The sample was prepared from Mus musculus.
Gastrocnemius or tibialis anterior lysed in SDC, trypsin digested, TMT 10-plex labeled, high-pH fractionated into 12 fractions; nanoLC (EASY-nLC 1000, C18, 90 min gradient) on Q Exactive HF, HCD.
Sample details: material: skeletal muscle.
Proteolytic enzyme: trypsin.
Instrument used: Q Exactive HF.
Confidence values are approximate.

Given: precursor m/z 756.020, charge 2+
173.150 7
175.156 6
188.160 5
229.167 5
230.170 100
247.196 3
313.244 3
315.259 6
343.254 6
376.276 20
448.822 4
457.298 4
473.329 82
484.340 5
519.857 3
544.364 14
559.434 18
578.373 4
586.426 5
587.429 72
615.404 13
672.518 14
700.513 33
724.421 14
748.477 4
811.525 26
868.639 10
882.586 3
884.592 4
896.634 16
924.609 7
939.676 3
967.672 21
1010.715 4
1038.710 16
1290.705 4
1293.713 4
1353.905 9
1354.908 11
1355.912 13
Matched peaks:
376.276 → y1 +K(+229.16)
473.329 → y2 +P
544.364 → y3 +A
615.404 → y4 +A
811.525 → y6 +PV
924.609 → y7 +L
587.429 → b1 +(+229.16)-K(+229.16)
700.513 → b2 +L
896.634 → b4 +PV
448.822 → b4++
967.672 → b5 +A
484.340 → b5++
1038.710 → b6 +A
519.857 → b6++
559.434 → a1
672.518 → a2
868.639 → a4
939.676 → a5
1010.715 → a6
230.170 → intact tag
Peptide: (+229.16)-K(+229.16)LPVAAPK(+229.16) (secure)
Theoretical neutral mass: 1510.0215 Da; Share of listed intensity explained: 80%; Bond coverage: 6 of 7; From protein: Titin (Ttn, A2ASS6)